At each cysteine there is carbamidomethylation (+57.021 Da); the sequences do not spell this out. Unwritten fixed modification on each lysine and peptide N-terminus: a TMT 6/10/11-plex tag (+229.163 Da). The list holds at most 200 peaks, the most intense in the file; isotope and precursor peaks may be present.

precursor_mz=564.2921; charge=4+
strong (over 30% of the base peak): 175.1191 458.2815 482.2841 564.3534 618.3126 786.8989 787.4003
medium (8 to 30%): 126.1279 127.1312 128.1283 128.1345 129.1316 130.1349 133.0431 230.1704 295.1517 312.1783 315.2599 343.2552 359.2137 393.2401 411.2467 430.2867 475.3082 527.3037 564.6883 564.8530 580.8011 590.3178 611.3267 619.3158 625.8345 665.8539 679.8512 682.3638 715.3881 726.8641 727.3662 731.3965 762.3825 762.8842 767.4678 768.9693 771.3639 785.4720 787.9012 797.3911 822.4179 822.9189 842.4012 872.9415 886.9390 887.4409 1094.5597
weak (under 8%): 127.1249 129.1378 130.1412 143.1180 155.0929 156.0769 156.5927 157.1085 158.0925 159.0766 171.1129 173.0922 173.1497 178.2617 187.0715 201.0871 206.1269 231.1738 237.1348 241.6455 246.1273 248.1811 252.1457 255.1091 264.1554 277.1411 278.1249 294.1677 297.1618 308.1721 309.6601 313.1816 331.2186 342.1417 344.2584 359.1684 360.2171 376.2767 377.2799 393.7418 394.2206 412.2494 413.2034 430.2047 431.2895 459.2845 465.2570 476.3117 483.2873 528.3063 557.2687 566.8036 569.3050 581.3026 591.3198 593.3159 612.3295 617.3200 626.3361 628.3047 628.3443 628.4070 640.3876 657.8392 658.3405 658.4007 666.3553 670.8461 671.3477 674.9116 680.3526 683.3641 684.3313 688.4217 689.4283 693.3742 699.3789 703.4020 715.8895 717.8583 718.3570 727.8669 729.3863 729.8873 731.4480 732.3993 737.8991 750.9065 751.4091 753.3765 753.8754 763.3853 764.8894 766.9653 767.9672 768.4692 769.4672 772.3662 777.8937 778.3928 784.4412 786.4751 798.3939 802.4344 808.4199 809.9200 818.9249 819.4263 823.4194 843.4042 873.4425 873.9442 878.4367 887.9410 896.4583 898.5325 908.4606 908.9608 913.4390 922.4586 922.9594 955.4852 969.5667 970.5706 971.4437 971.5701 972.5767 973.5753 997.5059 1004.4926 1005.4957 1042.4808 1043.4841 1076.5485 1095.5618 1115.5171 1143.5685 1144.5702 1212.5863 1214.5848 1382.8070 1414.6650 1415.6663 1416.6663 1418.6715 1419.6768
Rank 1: EVCLASDRPTVDAEAVHR [confident, 99%]
PTMs: only the fixed ones; Formula: C91[13C]4H157N28[15N]O32S; Calculated monoisotopic mass: 2253.1375 Da; Mass error: +0.8 ppm; Bond coverage: 16 of 17; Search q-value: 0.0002; Order taken from the database: S6-D7
Fragment assignments: 786.8989 is b_12(2+), 618.3126 is b_3, 787.4003 is b_12(2+) 13C, 482.2841 is y_4, 458.2815 is b_2, 175.1191 is y_1, 230.1704 is intact tag, 359.2137 is b_1, 312.1783 is y_2, 762.3825 is y_14(2+), 411.2467 is y_3, 682.3638 is y_6, 129.1316 is reporter, 611.3267 is y_5, 127.1312 is reporter, 726.8641 is y_13(2+), 130.1349 is reporter, 126.1279 is reporter, 731.3965 is b_4, 762.8842 is y_14(2+) 13C, 128.1345 is reporter, 128.1283 is reporter, 797.3911 is y_7, 787.9012 is b_12(2+) 13C2, 133.0431 is C(cam) immonium, 679.8512 is b_10(2+), 727.3662 is y_13(2+) 13C, 1094.5597 is y_10, 886.9390 is b_14(2+), 822.4179 is b_13(2+), 619.3158 is b_3 13C, 580.8011 is b_8(2+), 295.1517 is y_2-NH3, 590.3178 is a_3, 887.4409 is b_14(2+) 13C, 430.2867 is a_2, 822.9189 is b_13(2+) 13C, 625.8345 is y_11(2+), 1004.4926 is b_7, 483.2873 is y_4 13C, 680.3526 is b_10(2+) 13C, 670.8461 is b_10-H2O(2+), 459.2845 is b_2 13C, 593.3159 is y_5-H2O, 818.9249 is y_15(2+), 297.1618 is y_5-H2O(2+), 331.2186 is a_1, 802.4344 is b_5, 156.5927 is y_2(2+), 1095.5618 is y_10 13C, 129.1378 is reporter, 819.4263 is y_15(2+) 13C, 612.3295 is y_5 13C, 703.4020 is a_4, 359.1684 is internal-SDR, 729.3863 is b_11(2+), 581.3026 is b_8(2+) 13C, 683.3641 is y_6 13C, 798.3939 is y_7 13C, 732.3993 is b_4 13C, 130.1412 is reporter, 127.1249 is reporter, 430.2047 is internal-ASDR, 626.3361 is y_11(2+) 13C, 231.1738 is intact tag 13C, 753.3765 is y_14-H2O(2+), 201.0871 is internal-AE, 671.3477 is b_10-H2O(2+) 13C, 159.0766 is internal-AS, 206.1269 is y_3(2+), 1143.5685 is b_8-NH3, 241.6455 is y_4(2+), 753.8754 is y_14-H2O(2+) 13C, 237.1348 is internal-VH, 413.2034 is internal-PTVD, 727.8669 is y_13(2+) 13C2, 173.0922 is internal-AE-CO, 763.3853 is y_14(2+) 13C2, 887.9410 is b_14(2+) 13C2, 465.2570 is y_4-NH3, 718.3570 is y_13-NH3(2+), 1005.4957 is b_7 13C, 617.3200 is y_11-NH3(2+), 158.0925 is y_1-NH3, 896.4583 is y_8, 412.2494 is y_3 13C, 717.8583 is y_13-H2O(2+), 294.1677 is y_2-H2O, 922.9594 is b_15(2+) 13C, 729.8873 is b_11(2+) 13C, 778.3928 is b_12-H2O(2+) 13C, 823.4194 is b_13(2+) 13C2, 777.8937 is b_12-H2O(2+), 143.1180 is internal-AV-CO, 1144.5702 is b_8-NH3 13C, 1076.5485 is y_10-H2O, 922.4586 is b_15(2+), 360.2171 is b_1 13C, 997.5059 is y_9, 187.0715 is internal-DA, 394.2206 is y_3-NH3, 308.1721 is internal-AVH, 313.1816 is y_2 13C, 591.3198 is a_3 13C, 431.2895 is a_2 13C, 157.1085 is y_1-H2O, 809.9200 is y_15-H2O(2+), 171.1129 is internal-AV

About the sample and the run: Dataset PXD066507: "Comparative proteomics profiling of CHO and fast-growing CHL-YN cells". The sample was obtained from Cricetulus griseus. The sample: tmt channels: CHO-K1-IgG cells, CHL-YN-IgG cells, lung tissue (triplicates); fraction: 12. The sample was digested using trypsin. Acquired on Orbitrap Fusion Lumos with HCD.